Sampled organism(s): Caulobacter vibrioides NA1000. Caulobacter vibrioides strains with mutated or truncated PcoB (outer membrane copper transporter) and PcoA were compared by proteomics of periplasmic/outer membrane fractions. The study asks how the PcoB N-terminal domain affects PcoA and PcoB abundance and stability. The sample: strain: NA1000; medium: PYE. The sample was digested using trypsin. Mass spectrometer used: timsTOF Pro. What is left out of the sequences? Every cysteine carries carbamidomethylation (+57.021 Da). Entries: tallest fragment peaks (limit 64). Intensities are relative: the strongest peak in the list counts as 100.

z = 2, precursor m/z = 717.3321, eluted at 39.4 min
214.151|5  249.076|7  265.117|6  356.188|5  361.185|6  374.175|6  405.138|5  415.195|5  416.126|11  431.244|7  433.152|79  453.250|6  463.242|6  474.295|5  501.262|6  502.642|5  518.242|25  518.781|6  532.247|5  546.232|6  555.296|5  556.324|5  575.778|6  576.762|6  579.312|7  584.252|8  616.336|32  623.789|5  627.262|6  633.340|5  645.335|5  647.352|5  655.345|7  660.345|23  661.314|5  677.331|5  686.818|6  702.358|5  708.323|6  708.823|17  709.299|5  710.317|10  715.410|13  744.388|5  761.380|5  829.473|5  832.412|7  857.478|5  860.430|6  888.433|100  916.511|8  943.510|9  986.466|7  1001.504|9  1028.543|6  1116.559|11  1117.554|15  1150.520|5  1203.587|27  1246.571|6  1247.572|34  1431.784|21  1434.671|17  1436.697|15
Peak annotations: y(7) at 660.35, y(9) +PM at 888.43, y(10) +L at 1001.50, y(10)++ at 501.26, y(11) +D at 1116.56, y(12) +M at 1247.57, b(3) +WMD at 433.15, b(4) +L at 546.23, a(4) at 518.24, precursor-H2O++ at 708.32, precursor-NH3++ at 708.82, y(11) isotope at 1117.55
Sequences that fit: {"WMDLPMGSAAQAR": "strong"}
Error: -6.6 ppm | Cleavages seen: 5 of 12 | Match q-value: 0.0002 | Protein's organism: Caulobacter vibrioides | Observed mass: 1432.650 Da